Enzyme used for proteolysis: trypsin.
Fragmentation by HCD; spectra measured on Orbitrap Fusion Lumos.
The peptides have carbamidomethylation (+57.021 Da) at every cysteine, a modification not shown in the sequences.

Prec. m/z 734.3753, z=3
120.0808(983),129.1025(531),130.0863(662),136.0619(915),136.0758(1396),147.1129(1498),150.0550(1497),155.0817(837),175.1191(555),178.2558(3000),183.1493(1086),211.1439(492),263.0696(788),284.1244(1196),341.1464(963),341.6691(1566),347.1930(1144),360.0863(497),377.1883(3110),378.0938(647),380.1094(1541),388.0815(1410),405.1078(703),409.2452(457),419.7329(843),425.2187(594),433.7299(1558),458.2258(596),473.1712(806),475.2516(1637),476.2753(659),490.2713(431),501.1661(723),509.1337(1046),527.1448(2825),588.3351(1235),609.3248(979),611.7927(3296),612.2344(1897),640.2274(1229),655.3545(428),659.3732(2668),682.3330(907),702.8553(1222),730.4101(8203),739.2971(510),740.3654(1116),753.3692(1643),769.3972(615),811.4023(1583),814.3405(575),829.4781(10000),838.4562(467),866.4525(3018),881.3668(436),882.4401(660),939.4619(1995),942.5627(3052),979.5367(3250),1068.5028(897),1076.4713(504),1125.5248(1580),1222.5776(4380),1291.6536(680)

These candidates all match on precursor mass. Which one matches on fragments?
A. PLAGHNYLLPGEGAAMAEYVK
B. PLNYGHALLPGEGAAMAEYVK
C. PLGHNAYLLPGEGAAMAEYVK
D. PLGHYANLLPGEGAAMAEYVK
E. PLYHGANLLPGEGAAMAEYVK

Candidate B, PLNYGHALLPGEGAAMAEYVK.

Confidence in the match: 0.99
Peak assignments: 147.1129 y1, 409.2452 y3, 609.3248 y5, 740.3654 y6, 811.4023 y7, 882.4401 y8, 939.4619 y9, 1068.5028 y10, 1125.5248 y11, 1222.5776 y12, 611.7927 y12^2, 211.1439 b2, 682.3330 b6, 341.6691 b6^2, 753.3692 b7, 377.1883 b7^2, 866.4525 b8, 433.7299 b8^2, 979.5367 b9, 490.2713 b9^2, 129.1025 y1-18, 130.0863 y1-17, 425.2187 b8-17^2, 183.1493 a2, 838.4562 a8, 284.1244 internal PGE, 341.1464 internal PGEG, 136.0758 imm. Y